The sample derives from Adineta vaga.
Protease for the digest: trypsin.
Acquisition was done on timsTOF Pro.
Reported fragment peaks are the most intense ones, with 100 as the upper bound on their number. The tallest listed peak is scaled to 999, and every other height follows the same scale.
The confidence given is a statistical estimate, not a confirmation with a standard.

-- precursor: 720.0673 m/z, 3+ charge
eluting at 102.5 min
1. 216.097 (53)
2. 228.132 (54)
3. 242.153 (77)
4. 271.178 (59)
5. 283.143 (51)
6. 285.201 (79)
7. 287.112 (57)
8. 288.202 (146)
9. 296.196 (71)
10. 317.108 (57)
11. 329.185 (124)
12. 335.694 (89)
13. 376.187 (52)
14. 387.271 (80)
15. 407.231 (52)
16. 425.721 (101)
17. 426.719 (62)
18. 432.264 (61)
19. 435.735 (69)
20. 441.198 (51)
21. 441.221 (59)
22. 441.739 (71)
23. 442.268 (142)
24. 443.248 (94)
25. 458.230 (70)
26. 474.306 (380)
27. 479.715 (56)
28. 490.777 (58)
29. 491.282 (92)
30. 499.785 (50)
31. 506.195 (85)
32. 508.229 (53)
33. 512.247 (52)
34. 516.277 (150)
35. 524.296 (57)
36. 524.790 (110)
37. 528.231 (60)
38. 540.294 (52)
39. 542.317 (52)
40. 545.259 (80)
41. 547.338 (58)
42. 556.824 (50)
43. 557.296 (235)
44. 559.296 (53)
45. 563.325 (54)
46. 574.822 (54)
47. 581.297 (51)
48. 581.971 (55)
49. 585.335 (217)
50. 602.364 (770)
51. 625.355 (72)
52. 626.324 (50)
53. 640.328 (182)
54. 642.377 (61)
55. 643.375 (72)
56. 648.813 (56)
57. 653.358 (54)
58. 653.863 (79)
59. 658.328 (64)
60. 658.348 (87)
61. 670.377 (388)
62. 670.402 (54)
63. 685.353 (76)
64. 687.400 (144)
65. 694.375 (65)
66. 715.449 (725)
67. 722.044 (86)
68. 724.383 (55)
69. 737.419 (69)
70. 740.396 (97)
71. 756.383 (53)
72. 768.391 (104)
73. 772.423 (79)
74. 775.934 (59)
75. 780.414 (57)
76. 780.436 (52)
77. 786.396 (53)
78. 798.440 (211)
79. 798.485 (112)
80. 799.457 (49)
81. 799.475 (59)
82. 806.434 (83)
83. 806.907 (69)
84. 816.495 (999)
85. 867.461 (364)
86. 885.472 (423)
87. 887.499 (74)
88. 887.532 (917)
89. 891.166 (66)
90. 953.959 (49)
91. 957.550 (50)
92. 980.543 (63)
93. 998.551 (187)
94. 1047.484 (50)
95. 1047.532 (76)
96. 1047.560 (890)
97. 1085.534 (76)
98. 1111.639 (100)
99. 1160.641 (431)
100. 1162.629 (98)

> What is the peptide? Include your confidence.
VQITDLQSLLC(cam)ATLQSVLR, 99%

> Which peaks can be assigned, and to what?
* 216.097 = QS internal
* 228.132 = b2
* 271.178 = y2-NH3
* 288.202 = y2
* 329.185 = LQS internal
* 387.271 = y3
* 442.268 = b4
* 443.248 = ITDL internal
* 474.306 = y4
* 557.296 = b5
* 585.335 = y5-NH3
* 602.364 = y5
* 653.358 = b6-NH3
* 670.377 = b6
* 715.449 = y6
* 780.414 = b7-H2O
* 798.440 = b7
* 798.485 = y7-H2O
* 799.475 = y7-NH3
* 816.495 = y7
* 867.461 = b8-H2O
* 885.472 = b8
* 887.532 = y8
* 980.543 = b9-H2O
* 998.551 = b9
* 1047.560 = y9
* 1111.639 = b10
* 1160.641 = y10

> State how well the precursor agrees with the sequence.
The calculated value is m/z 720.0682, and the resulting error is -1.2 ppm.